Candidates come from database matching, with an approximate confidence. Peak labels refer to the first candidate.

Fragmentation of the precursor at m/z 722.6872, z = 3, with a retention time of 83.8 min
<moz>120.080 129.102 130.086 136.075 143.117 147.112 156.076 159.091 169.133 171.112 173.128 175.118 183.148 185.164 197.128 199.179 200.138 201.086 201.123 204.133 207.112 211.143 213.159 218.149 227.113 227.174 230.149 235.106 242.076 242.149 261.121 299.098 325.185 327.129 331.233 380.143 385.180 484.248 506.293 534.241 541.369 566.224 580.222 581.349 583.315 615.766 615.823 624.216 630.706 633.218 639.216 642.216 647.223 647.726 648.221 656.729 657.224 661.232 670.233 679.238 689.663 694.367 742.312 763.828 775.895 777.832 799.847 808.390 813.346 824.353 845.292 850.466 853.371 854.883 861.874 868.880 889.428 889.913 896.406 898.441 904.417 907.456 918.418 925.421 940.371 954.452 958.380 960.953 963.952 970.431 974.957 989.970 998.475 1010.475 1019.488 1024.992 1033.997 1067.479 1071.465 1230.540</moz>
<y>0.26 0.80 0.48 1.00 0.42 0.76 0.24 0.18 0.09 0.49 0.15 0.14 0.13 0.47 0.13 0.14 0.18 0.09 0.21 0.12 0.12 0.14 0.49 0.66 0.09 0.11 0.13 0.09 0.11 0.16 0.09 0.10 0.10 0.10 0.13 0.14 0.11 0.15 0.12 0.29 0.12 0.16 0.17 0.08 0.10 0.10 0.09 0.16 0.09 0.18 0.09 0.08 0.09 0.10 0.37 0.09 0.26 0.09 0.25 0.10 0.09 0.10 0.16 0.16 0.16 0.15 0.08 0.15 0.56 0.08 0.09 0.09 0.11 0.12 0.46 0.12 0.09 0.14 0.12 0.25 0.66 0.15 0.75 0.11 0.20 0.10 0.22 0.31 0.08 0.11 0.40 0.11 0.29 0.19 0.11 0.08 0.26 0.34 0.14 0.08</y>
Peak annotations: y1 +K (147.112), y2 +A (218.149), y3 +I (331.233), y5 +PI (541.369), y14²⁺ (694.367), y15²⁺ +Y (775.895), y17²⁺ +NM (898.441), y19²⁺ +AE (998.475), y20²⁺ +A (1033.997), y20³⁺ (689.663), b2 +VA (171.112), b3 +A (242.149), y1-H2O (129.102), y1-NH3 (130.086), y2-H2O (200.138), y2-NH3 (201.123), y17-H2O²⁺ (889.428), y18-NH3²⁺ (954.452), y19-NH3²⁺ (989.970), y20-H2O²⁺ (1024.992), a2 (143.117), internal PVQ (325.185), Y immonium (136.075)
Potential peptides:
* VAAENMYGVGEPVQAAPIIAK and a calcium ion in place of two protons (+37.947 Da), position not fixed by the fragments (0.90)
Organism: Mus musculus; Observed mass: 2165.040 Da

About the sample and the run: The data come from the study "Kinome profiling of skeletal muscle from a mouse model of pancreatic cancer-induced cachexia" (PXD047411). Derived from Mus musculus. Experimental condition: strain: C57BL/6J; material: quadriceps muscle; extract: multiplexed kinase inhibitor bead enrichment. Cleaved with trypsin. Fragmentation by HCD; spectra measured on Q Exactive HF.